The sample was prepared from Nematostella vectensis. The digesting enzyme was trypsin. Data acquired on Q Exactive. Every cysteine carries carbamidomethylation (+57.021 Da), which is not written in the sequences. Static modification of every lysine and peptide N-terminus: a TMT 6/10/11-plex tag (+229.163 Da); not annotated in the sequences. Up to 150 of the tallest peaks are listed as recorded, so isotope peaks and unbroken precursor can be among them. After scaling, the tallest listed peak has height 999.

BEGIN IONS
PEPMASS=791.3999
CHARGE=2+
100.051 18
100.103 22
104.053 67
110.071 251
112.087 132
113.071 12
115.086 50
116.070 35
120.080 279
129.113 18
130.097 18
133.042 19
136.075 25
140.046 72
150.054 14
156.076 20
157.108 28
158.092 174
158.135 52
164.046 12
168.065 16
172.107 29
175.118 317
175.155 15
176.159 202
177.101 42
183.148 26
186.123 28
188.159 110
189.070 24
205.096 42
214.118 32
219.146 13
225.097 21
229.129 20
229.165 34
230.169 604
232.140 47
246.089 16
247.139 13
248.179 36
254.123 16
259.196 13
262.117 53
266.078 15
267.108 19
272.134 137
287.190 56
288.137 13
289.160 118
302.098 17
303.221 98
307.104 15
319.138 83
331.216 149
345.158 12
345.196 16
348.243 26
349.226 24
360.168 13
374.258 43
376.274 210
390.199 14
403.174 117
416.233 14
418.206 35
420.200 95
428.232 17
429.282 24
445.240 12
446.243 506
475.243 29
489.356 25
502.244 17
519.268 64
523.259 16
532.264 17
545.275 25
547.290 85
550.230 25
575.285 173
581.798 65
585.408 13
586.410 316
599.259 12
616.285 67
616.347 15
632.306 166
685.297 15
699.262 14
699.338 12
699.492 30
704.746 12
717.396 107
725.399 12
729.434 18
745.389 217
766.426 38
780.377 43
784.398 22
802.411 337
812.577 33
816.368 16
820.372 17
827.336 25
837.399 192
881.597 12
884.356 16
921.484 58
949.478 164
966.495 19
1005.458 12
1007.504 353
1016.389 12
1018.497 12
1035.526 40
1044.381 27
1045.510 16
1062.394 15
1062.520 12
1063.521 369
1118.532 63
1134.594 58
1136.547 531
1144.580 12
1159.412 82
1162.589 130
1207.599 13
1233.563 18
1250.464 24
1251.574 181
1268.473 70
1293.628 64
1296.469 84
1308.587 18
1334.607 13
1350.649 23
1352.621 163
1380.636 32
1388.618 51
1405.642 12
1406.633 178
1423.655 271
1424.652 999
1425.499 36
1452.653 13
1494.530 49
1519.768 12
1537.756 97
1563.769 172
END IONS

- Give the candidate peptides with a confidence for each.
  TDEGLGFNVMGGR
Conf.: confident
Alternatives: none

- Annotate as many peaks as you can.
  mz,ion
175.118,y_1
232.140,y_2
289.160,y_3
420.200,y_4
519.268,y_5
780.377,y_7
837.399,y_8
1007.504,y_10
1136.547,y_11
1251.574,y_12
331.216,b_1
446.243,b_2
575.285,b_3
632.306,b_4
745.389,b_5
802.411,b_6
949.478,b_7
1063.521,b_8
1162.589,b_9
1293.628,b_10
1350.649,b_11
157.108,y_1-H2O
158.092,y_1-NH3
272.134,y_3-NH3
403.174,y_4-NH3
502.244,y_5-NH3
616.285,y_6-NH3
820.372,y_8-NH3
1118.532,y_11-H2O
1233.563,y_12-H2O
428.232,b_2-H2O
784.398,b_6-H2O
1045.510,b_8-H2O
1144.580,b_9-H2O
303.221,a_1
547.290,a_3
717.396,a_5
921.484,a_7
1035.526,a_8
1134.594,a_9
177.101,int(GF-CO)
186.123,int(NV-CO)
189.070,int(MG)
205.096,int(GF)
214.118,int(NV)
246.089,int(MGG)
262.117,int(FN)
288.137,int(VMG)
302.098,int(DEG)
319.138,int(GFN)
345.158,int(NVM)
418.206,int(GFNV)
104.053,imm(M)
112.087,imm(R-NH3)
120.080,imm(F)
129.113,imm(R)
230.169,tag ion

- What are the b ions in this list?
  b1, b2, b3, b4, b5, b6, b7, b8, b9, b10 and b11.

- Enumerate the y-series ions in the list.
  y1, y2, y3, y4, y5, y7, y8, y10, y11 and y12.

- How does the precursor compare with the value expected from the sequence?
  A theoretical m/z of 791.3983 puts the error at +2.1 ppm.